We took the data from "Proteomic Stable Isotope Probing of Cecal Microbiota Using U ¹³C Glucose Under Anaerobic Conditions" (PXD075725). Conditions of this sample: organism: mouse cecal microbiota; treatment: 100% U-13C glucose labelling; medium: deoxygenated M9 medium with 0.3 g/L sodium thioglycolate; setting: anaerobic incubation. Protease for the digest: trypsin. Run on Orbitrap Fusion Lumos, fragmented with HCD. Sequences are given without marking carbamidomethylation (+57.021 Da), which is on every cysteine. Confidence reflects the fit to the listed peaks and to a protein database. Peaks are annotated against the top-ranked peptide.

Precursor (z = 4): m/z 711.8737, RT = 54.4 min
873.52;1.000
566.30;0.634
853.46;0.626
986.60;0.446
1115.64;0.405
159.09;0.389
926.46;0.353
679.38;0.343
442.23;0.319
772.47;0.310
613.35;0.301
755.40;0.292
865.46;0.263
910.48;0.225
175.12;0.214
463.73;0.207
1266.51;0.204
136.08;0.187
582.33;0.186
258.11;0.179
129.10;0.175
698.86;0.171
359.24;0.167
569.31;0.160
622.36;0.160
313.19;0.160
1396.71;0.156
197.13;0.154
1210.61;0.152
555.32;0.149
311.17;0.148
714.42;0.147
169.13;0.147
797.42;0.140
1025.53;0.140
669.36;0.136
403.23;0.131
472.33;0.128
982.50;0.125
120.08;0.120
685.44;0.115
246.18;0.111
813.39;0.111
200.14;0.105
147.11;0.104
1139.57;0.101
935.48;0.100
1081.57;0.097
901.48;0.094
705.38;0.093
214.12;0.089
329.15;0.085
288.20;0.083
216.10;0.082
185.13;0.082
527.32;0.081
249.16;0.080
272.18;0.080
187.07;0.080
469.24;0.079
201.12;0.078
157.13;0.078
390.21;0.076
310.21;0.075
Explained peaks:
147.11 → y1
246.18 → y2
313.19 → y5²⁺
853.46 → y7
982.50 → y8
1081.57 → y9
1210.61 → y10
1396.71 → y12
698.86 → y12²⁺
755.40 → y13²⁺
569.31 → y15³⁺
910.48 → y16²⁺
469.24 → b5
582.33 → b6
669.36 → b7
797.42 → b8
926.46 → b9
463.73 → b9²⁺
1025.53 → b10
1139.57 → b11
129.10 → y1-H2O
901.48 → y16-H2O²⁺
390.21 → b8-H2O²⁺
310.21 → int PVI
311.17 → int VNP
Top hit: GPKGELSQEVNPVISVEVENNHIEVK
Confidence: confident, 99%
Modified residues: none; Theoretical neutral mass: 2843.4665 Da; Precursor error: -0.3 ppm; Backbone bonds with an ion: 16 of 25; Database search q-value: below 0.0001; Neutral mass: 2843.466 Da; Residues whose order the peaks leave open: G1-E5, P12-V13, S15-V16, H22-E24